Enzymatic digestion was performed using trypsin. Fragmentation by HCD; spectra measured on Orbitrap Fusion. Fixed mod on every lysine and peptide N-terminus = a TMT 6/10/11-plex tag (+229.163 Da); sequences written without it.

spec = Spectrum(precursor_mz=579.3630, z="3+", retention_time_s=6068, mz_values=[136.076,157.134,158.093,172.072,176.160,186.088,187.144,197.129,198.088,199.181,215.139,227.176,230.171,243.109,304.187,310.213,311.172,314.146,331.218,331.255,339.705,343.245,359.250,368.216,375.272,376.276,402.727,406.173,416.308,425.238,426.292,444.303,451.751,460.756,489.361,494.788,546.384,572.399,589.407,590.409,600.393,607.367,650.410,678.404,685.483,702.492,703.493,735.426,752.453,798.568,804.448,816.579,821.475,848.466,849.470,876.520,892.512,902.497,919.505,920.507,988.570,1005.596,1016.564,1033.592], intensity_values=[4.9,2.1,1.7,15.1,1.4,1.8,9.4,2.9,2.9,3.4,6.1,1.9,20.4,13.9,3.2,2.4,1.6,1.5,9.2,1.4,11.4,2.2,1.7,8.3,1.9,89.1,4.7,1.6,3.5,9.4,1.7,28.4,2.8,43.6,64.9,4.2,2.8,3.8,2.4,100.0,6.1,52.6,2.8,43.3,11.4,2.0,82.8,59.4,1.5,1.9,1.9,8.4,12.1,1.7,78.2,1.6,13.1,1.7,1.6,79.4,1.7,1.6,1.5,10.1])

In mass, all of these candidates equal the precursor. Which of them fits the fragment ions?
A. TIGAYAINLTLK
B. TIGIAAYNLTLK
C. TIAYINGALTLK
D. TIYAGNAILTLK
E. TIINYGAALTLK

D. Matches among the b and y ions: 8 for A, 7 for B, 8 for C, 13 for D and 7 for E.

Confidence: very strong
Fragment matches:
136.076 immonium Y
158.093 NA-CO internal
172.072 GN internal
186.088 NA internal
187.144 LT-CO internal
197.129 LT-H2O internal
199.181 IL-CO internal
215.139 LT internal
227.176 IL internal
230.171 intact tag
243.109 AGN internal
314.146 AGNA internal
331.218 b1
343.245 y4-H2O(2+)
359.250 y1-NH3
376.276 y1
406.173 YAGN internal
416.308 a2
426.292 b2-H2O
444.303 b2
489.361 y2
572.399 y3-H2O
590.409 y3
607.367 b3
650.410 a4
678.404 b4
685.483 y4-H2O
703.493 y4
735.426 b5
798.568 y5-H2O
816.579 y5
821.475 a6
849.470 b6
892.512 a7
902.497 b7-H2O
920.507 b7
1005.596 a8
1016.564 b8-NH3
1033.592 b8